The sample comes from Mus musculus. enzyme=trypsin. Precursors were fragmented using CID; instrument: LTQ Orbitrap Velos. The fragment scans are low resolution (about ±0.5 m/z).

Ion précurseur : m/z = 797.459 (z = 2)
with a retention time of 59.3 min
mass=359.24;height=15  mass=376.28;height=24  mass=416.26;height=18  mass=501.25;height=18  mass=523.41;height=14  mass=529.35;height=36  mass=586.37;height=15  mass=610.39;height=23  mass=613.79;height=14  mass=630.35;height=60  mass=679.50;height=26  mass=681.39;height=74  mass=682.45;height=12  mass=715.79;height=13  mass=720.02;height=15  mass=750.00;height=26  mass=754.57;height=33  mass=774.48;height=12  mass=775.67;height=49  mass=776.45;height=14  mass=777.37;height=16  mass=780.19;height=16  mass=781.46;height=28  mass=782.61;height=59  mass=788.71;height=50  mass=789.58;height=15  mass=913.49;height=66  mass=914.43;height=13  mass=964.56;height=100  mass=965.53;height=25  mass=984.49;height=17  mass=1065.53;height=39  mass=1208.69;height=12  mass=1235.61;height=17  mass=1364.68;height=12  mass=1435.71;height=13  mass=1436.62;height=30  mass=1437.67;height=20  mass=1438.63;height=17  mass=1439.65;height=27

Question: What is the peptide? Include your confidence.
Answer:
* (tmt)-EGITPWASFK(tmt), confident

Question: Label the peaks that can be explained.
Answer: 359.24 -> b1; 376.28 -> y1; 416.26 -> b2; 501.25 -> a3; 523.41 -> y2; 529.35 -> b3; 610.39 -> y3; 630.35 -> b4; 681.39 -> y4; 682.45 -> y4 isotope; 788.71 -> precursor-18^2+; 913.49 -> b6; 914.43 -> b6 isotope; 964.56 -> y6; 965.53 -> y6 isotope; 984.49 -> b7; 1065.53 -> y7; 1235.61 -> y9

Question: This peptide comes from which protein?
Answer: A-kinase anchor protein 12 (Akap12, Q9WTQ5), residues 591 to 600.

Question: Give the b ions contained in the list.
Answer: b1, b2, b3, b4, b6 and b7.

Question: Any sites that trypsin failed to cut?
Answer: Zero.